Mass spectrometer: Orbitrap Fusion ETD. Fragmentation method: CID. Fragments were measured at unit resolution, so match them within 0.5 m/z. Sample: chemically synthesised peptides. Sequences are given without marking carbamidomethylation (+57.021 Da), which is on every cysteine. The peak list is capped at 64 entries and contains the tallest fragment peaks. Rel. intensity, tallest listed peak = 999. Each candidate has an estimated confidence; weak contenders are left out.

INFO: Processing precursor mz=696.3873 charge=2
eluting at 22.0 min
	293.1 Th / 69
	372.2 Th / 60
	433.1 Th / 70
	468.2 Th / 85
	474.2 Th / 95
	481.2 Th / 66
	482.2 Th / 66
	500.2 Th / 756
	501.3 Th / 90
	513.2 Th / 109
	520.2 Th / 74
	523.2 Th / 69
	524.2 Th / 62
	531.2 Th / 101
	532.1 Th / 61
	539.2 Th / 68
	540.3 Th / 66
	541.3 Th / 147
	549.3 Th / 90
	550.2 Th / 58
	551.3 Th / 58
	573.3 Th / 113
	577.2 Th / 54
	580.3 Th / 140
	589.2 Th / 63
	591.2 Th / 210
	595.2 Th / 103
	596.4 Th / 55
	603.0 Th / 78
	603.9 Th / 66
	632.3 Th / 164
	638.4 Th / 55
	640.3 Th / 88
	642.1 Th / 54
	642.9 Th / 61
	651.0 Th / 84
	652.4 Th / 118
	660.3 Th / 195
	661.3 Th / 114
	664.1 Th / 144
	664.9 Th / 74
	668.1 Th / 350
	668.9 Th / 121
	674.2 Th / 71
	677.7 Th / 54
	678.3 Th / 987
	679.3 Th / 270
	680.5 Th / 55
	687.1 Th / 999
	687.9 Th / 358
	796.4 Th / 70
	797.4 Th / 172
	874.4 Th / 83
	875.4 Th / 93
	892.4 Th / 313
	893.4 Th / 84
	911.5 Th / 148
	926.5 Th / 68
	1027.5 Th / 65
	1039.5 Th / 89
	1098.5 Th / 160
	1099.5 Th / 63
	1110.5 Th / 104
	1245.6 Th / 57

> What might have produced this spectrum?
APIAQNTPVPGQAK [near certain, 99%]

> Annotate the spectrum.
687.1  precursor-H2O 2+
678.3  b7-H2O
500.2  y5
892.4  b9
797.4  y8
911.5  y9
1110.5  y11
595.2  b6
875.4  b9-NH3
501.3  y5 isotope
1039.5  y10
874.4  b9-H2O
520.2  y10 2+
481.2  b5
482.2  y5-H2O
1245.6  b13
577.2  b6-H2O

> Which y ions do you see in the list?
y5, y8, y9, y10 and y11.

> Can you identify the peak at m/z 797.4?
Assignment for m/z 797.4: y8, i.e. the last 8 residues (TPVPGQAK), charge 1+.